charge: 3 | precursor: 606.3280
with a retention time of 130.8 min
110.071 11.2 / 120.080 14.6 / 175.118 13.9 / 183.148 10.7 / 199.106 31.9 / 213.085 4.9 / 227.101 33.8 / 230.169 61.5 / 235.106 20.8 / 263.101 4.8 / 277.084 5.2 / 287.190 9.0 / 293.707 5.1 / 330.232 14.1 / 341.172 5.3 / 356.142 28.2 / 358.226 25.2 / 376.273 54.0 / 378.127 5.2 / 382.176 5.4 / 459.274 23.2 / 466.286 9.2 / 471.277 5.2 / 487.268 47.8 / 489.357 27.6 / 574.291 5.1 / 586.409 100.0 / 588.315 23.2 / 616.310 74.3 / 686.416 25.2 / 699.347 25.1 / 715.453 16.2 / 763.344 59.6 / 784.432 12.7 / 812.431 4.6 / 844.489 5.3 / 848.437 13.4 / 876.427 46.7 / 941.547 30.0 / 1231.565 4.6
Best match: [+229.1629]-GAEEM[+15.9949]LPEEPLK[+229.1629] [high, 99%]
Modifications: a TMT 6/10/11-plex tag on the N-terminus, oxidation on M5 and a TMT 6/10/11-plex tag on K12; Monoisotopic mass: 1815.9694 Da; Mass error: -4.0 ppm; Bond coverage: 11 of 11; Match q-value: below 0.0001; Taxon: Rattus norvegicus; Observed mass: 1815.962 Da; Order taken from the database: none
Annotated peaks: {"y1": 376.273, "y2": 489.357, "y3": 586.409, "y3++": 293.707, "y4": 715.453, "y5": 844.489, "y6": 941.547, "y6++": 471.277, "b1": 287.190, "b2": 358.226, "b3": 487.268, "b4": 616.310, "b5": 763.344, "b6": 876.427, "b9": 1231.565, "b5-CH4SO": 699.347, "b6-CH4SO": 812.431, "a2": 330.232, "a3": 459.274, "a4": 588.315, "a6": 848.437, "int. PE-CO": 199.106, "int. PE": 227.101, "int. EM[+15.9949]": 277.084, "int. PEE": 356.142, "intact tag": 230.169}

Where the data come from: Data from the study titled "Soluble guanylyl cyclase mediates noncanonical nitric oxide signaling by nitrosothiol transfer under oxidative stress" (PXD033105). The study covers Mus musculus and Rattus norvegicus. The sample was digested using trypsin. Run on Q Exactive HF.